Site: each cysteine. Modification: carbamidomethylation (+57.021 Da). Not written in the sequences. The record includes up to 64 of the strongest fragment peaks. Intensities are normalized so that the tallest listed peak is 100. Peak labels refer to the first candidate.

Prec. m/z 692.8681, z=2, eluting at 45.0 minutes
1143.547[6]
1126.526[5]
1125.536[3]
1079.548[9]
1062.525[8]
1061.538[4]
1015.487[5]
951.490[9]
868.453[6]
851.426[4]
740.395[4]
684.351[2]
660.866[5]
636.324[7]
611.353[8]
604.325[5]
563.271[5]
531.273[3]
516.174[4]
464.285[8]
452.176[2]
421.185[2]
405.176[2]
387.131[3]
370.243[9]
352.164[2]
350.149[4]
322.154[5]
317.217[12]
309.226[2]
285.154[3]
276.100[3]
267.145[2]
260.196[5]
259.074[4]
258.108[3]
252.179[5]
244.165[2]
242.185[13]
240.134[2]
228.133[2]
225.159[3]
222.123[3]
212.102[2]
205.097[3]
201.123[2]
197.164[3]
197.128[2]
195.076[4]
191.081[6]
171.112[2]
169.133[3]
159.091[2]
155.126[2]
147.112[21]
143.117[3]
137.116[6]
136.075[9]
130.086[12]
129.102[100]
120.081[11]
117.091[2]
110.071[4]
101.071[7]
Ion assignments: 147.112 is y1 +K, 260.196 is y2 +L, 317.217 is y3 +G, 464.285 is y4 +F, 611.353 is y5 +F, 740.395 is y6 +E, 868.453 is y7 +Q, 1015.487 is y8 +M(+15.99), 1143.547 is y9 +Q, 636.324 is y10++ +K, 242.185 is b2 +LK, 370.243 is b3 +Q, 1125.536 is b9, 563.271 is b9++, 129.102 is y1-H2O, 130.086 is y1-NH3, 851.426 is y7-NH3, 951.490 is y8-CH4SO, 1079.548 is y9-CH4SO, 1126.526 is y9-NH3, 604.325 is y10-CH4SO++, 225.159 is b2-NH3, 1061.538 is b9-CH4SO, 660.866 is prec-CH4SO++, 684.351 is prec-NH3++, 352.164 is int. FFG, 405.176 is int. QEF, 101.071 is imm. Q, 120.081 is imm. F
Candidates, best first: {"LKQM(+15.99)QEFFGLK": "99%"}
Error: -0.3 ppm
Intensity explained: 72%
Bond coverage: 10 of 10
Protein match: Interstitial collagenase (MMP1, P03956)
Protein positions: 64-74
Organism: Homo sapiens
Order not shown by the fragments: none

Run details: Sample source (organism): Homo sapiens. Conditions of this sample: strain: MDA-MB-231; material: conditioned medium (secretome); method: SILAC, Q Exactive. enzyme=trypsin. Fragmentation technique: HCD.